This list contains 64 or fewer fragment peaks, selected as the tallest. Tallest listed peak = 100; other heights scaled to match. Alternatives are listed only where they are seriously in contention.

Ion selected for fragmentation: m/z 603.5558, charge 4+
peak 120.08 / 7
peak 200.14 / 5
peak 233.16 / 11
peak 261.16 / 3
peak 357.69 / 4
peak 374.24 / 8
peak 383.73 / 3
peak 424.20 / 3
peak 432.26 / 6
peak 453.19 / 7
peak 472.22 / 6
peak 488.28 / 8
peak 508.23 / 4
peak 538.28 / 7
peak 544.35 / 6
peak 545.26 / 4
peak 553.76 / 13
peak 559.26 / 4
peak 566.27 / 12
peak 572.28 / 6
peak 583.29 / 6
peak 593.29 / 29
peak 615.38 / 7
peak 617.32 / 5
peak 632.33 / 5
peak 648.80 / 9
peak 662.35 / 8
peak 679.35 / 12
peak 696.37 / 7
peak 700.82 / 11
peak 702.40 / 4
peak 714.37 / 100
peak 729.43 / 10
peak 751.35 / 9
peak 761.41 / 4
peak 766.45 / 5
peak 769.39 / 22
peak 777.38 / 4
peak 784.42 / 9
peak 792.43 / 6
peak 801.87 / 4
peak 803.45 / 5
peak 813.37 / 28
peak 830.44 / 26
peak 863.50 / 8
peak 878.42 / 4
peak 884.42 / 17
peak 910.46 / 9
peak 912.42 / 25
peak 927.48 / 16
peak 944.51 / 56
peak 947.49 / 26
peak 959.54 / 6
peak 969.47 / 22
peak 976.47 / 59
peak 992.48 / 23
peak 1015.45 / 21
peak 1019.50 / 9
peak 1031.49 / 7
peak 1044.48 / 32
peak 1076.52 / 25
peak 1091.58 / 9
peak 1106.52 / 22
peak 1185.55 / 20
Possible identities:
#1 QFGHIILTTSQGIMDHEEARK, 99%
PTMs: none
Theoretical neutral mass: 2410.2063 Da
Share of listed intensity explained: 24%
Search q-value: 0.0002
From protein: 30S ribosomal protein S8, chloroplastic (PPAR00522_LOCUS7268, A0A7S0YBE7)
Stretches of unproven order: Q1-I5, S10-Q11, G12-I13, E17-K21
Fragment ions: 632.33 y5+, 769.39 y6+, 884.42 y7+, 1015.45 y8+, 508.23 y8++, 1185.55 y10+, 593.29 y10++, 700.82 y12++, 751.35 y13++, 801.87 y14++, 583.29 b5+, 696.37 b6+, 648.80 y11-NH3++, 453.19 b4-NH3+, 566.27 b5-NH3+, 679.35 b6-NH3+, 792.43 b7-NH3+, 120.08 immonium F

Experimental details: The biological source of the sample is Polytomella sp. SAG 198.80. Sample conditions: strain: SAG 198.80; material: cells; medium: HAP medium with acetate (1 gC/L); time: exponential growth phase. Peptides were produced with trypsin as the protease. Analysis was carried out on Q Exactive HF.